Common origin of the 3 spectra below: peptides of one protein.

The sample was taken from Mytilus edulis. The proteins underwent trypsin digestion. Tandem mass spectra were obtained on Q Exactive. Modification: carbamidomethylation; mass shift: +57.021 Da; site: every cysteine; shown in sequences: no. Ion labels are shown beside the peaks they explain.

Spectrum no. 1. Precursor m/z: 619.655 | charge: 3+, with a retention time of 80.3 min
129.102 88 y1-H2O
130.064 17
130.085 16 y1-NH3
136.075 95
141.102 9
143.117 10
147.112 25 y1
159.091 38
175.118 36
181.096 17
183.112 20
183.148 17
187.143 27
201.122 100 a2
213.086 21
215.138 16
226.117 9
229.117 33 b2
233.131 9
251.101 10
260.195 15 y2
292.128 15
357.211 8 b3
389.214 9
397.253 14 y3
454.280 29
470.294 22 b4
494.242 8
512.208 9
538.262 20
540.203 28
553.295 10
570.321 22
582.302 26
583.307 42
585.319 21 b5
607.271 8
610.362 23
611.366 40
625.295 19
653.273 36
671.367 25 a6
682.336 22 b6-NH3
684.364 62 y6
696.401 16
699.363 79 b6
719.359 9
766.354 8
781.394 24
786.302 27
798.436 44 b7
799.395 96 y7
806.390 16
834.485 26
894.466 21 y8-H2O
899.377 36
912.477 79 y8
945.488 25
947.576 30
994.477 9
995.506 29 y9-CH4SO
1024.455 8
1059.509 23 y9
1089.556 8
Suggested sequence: DLKLDNVM[Oxidation]LDTEGHIK
Estimated confidence: 99%

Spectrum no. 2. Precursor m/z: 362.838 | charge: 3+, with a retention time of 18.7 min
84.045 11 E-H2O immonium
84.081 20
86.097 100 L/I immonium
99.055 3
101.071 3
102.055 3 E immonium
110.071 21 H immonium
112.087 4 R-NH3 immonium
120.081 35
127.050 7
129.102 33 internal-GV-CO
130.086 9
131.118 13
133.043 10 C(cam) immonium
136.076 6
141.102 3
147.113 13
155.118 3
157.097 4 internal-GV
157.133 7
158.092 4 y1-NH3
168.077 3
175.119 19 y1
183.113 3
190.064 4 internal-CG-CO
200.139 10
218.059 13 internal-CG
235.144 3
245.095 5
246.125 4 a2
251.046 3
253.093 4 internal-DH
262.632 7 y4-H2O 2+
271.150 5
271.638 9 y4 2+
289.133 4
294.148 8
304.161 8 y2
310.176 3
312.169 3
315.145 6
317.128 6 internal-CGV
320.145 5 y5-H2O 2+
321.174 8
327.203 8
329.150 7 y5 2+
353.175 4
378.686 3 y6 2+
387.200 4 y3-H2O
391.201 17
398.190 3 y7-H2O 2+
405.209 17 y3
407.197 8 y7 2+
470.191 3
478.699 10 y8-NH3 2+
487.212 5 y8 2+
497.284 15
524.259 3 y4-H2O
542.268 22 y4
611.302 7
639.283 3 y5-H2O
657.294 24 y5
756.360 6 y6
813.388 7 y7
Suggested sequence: LCGVDHTER
Estimated confidence: 99%

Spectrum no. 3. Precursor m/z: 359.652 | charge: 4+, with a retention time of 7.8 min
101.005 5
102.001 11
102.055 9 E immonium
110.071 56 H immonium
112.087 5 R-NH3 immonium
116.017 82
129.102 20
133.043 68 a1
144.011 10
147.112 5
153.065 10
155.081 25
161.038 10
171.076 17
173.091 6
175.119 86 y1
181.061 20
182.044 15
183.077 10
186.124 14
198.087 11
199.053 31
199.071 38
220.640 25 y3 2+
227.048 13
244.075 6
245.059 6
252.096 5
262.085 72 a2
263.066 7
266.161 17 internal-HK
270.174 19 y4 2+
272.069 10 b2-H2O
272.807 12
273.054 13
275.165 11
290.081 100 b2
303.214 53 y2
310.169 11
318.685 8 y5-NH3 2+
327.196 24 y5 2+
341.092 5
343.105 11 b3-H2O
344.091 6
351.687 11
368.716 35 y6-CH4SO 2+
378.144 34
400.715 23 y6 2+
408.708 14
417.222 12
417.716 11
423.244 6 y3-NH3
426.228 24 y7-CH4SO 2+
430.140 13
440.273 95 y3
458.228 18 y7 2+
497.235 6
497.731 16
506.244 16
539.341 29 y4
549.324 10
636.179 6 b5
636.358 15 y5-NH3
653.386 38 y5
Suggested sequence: CEACDM[Oxidation]NVHKR
Estimated confidence: 99%

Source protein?
protein kinase C (MEDL_52738, A0A8S3U3G8).

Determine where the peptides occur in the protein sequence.
CEACDMNVHKR (47-57), LCGVDHTER (65-73), DLKLDNVMLDTEGHIK (409-424).

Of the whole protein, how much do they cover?
6% of the protein: 36 of 607 residues.